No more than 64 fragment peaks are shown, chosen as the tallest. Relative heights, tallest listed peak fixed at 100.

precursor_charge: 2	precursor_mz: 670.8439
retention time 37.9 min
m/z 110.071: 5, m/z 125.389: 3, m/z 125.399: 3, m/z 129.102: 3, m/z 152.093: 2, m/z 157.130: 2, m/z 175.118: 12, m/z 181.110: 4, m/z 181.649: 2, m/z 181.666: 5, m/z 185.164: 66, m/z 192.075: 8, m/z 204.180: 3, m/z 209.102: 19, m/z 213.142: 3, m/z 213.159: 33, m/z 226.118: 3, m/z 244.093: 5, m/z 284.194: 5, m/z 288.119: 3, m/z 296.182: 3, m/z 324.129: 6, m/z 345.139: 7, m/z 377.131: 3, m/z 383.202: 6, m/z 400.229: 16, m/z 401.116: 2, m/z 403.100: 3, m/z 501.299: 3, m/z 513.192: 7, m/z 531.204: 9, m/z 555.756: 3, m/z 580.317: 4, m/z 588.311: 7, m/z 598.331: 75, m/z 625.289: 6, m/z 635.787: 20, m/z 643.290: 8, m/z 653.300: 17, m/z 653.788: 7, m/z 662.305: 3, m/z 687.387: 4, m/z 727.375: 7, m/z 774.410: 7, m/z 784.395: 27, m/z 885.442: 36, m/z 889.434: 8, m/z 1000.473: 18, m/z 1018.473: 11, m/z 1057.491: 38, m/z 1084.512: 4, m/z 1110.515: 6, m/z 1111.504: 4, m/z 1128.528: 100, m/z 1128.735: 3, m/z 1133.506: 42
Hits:
1) LVAGDTGEPTPQR, 99%
Explained intensity: 66%; Cleavages seen: 9 of 12; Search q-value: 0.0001; Neutral mass: 1339.673 Da; Order taken from the database: L1-V2, P9-T10, P11-Q12
Ion assignments:
m/z 110.071: 5 (?), m/z 125.389: 3 (?), m/z 125.399: 3 (?), m/z 129.102: 3 (?), m/z 152.093: 2 (?), m/z 157.130: 2 (?), m/z 175.118: 12 (y1), m/z 181.110: 4 (?), m/z 181.649: 2 (?), m/z 181.666: 5 (?), m/z 185.164: 66 (a2), m/z 192.075: 8 (?), m/z 204.180: 3 (?), m/z 209.102: 19 (?), m/z 213.142: 3 (?), m/z 213.159: 33 (b2), m/z 226.118: 3 (int(PQ)), m/z 244.093: 5 (int(AGD)), m/z 284.194: 5 (b3), m/z 288.119: 3 (int(TGE)), m/z 296.182: 3 (?), m/z 324.129: 6 (?), m/z 345.139: 7 (int(AGDT)), m/z 377.131: 3 (?), m/z 383.202: 6 (y3-17), m/z 400.229: 16 (y3), m/z 401.116: 2 (?), m/z 403.100: 3 (?), m/z 501.299: 3 (?), m/z 513.192: 7 (?), m/z 531.204: 9 (?), m/z 555.756: 3 (y11-18^2+), m/z 580.317: 4 (y5-18), m/z 588.311: 7 (?), m/z 598.331: 75 (y5), m/z 625.289: 6 (?), m/z 635.787: 20 (?), m/z 643.290: 8 (?), m/z 653.300: 17 (?), m/z 653.788: 7 (?), m/z 662.305: 3 (?), m/z 687.387: 4 (?), m/z 727.375: 7 (y6), m/z 774.410: 7 (?), m/z 784.395: 27 (y7), m/z 885.442: 36 (y8), m/z 889.434: 8 (?), m/z 1000.473: 18 (y9), m/z 1018.473: 11 (?), m/z 1057.491: 38 (y10), m/z 1084.512: 4 (?), m/z 1110.515: 6 (y11-18), m/z 1111.504: 4 (y11-17), m/z 1128.528: 100 (y11), m/z 1128.735: 3 (?), m/z 1133.506: 42 (?)
Likely interfering peptide: AHDEDSVAGIGDR, 2+, precursor 671.31. Ions: b2 (209.102), b3 (324.129), y6 (588.311), y8 (774.410), y9 (889.434), y11 (1133.506)

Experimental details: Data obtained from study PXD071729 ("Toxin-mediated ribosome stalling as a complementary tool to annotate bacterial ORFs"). This one is from Mycobacterium tuberculosis H37Rv. Digested with trypsin. What were the spectra measured on? Orbitrap Eclipse.